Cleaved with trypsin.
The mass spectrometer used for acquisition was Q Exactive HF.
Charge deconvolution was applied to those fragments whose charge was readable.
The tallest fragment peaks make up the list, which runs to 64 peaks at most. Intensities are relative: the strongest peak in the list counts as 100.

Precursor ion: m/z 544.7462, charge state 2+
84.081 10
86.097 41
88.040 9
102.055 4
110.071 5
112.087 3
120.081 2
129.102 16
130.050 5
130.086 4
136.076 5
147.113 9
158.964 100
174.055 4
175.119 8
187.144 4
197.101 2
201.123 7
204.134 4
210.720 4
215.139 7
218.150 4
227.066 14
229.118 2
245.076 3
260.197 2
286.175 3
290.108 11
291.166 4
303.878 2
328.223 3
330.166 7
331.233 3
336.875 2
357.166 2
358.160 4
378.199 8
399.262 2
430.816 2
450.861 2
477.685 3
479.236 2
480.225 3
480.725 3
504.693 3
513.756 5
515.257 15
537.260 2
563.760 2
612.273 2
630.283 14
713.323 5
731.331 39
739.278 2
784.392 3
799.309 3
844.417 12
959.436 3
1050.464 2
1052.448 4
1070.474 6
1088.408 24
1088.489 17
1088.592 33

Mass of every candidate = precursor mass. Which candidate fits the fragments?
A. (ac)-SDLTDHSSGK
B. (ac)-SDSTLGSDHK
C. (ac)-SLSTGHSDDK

Answer: A
Matched b and y ions per candidate: 13 for A, 6 for B and 5 for C.

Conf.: high, 99%
Matched peaks:
imm. K-NH3: 84.081
imm. L/I: 86.097
imm. D: 88.040
a1: 102.055
imm. H: 110.071
y1-H2O: 129.102
b1: 130.050
y1-NH3: 130.086
y1: 147.113
y2: 204.134
b2-H2O: 227.066
b2: 245.076
y3: 291.166
a3: 330.166
y7-H2O^2: 357.166
b3: 358.160
y4: 378.199
y9^2: 480.225
y9^2+i: 480.725
y5: 515.257
y6-H2O: 612.273
y6: 630.283
y7-H2O: 713.323
y7: 731.331
y8: 844.417
y9: 959.436
parent: 1088.489